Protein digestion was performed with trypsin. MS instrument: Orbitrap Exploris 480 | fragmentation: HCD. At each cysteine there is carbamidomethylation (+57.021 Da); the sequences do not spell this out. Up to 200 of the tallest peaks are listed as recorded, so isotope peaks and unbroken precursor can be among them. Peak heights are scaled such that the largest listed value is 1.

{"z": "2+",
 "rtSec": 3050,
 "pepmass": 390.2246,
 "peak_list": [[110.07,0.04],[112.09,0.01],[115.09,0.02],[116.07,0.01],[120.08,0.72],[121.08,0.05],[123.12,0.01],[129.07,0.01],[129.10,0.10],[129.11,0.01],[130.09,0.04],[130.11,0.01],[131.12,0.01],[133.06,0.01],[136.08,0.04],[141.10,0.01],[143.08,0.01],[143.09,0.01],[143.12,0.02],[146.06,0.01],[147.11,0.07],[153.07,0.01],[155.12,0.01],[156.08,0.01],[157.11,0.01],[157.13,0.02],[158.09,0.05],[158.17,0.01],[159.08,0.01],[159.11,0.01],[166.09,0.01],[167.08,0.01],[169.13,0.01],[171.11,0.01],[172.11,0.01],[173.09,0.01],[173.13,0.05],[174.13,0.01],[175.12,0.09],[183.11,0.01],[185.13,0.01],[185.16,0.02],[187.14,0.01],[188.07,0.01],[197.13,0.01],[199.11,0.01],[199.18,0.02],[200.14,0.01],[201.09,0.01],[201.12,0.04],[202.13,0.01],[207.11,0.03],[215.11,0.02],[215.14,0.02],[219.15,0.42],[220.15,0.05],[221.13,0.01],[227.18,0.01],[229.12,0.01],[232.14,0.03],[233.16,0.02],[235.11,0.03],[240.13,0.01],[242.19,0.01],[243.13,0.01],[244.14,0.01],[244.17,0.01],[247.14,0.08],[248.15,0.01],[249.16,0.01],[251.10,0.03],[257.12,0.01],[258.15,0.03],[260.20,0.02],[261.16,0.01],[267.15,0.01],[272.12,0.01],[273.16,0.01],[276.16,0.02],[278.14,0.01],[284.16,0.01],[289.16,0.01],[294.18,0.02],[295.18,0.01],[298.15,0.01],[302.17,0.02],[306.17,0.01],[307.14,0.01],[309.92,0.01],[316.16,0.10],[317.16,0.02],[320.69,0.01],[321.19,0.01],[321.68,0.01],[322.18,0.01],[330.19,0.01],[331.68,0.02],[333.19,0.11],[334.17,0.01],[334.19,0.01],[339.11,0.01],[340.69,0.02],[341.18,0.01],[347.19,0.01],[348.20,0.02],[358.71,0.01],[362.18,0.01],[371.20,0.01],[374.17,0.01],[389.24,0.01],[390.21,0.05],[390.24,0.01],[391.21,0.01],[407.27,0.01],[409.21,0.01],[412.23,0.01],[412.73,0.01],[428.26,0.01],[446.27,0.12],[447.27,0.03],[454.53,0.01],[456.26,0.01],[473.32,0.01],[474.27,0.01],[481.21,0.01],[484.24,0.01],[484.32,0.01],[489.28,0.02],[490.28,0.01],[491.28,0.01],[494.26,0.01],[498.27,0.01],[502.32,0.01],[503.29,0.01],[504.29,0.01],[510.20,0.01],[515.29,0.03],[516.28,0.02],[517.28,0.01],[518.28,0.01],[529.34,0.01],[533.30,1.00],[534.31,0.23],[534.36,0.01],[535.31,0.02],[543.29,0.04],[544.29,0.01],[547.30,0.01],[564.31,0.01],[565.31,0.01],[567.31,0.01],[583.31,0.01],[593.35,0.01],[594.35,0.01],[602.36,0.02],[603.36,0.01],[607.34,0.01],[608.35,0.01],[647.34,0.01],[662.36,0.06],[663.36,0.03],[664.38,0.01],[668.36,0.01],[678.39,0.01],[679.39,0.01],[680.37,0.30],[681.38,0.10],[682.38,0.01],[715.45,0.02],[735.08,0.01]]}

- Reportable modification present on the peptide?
  No, nothing to report.

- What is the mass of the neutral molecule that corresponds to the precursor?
  First m/z − 1.00728, then × 2: 778.435 Da.

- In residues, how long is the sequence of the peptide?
  7 amino acid residues.

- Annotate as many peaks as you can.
  y_1 at 175.12; y_2 at 232.14; y_3 at 333.19; y_4 at 446.27; y_5 at 533.30; y_6 at 680.37; y_6(2+) at 340.69; b_2 at 247.14; b_3 at 334.17; y_1-18 at 157.11; y_1-17 at 158.09; y_2-17 at 215.11; y_4-18 at 428.26; y_5-18 at 515.29; y_5-17 at 516.28; y_6-18 at 662.36; y_6-18(2+) at 331.68; b_3-18 at 316.16; a_2 at 219.15; internal TG at 159.08; internal SI-28 at 173.13; internal SI-18 at 183.11; internal IT-28 at 187.14; internal IT-18 at 197.13; internal SI at 201.12; internal FS-28 at 207.11; internal IT at 215.14; internal FS at 235.11; internal SIT-18 at 284.16; internal SIT at 302.17; immonium R-17 at 112.09; immonium F at 120.08; immonium R at 129.11; immonium F iso1 at 121.08; internal SI-28 iso1 at 174.13; internal SI iso1 at 202.13; a_2 iso1 at 220.15; b_2 iso1 at 248.15; b_3-18 iso1 at 317.16; y_3 iso1 at 334.19; y_6(2+) iso1 at 341.18; y_4 iso1 at 447.27; y_5 iso1 at 534.31; y_5 iso2 at 535.31; y_6-18 iso1 at 663.36; y_6 iso1 at 681.38; y_6 iso2 at 682.38

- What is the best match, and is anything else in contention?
  1. VFSITGR, firm

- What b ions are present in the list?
  b2 and b3.

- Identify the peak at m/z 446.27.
  The annotation at m/z 446.27 is y_4, which stands for the last 4 residues (ITGR), charge 1+.

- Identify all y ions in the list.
  y1, y2, y3, y4, y5 and y6.

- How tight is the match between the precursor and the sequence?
  The theoretical value, m/z 390.2241, yields a relative error of +1.2 ppm.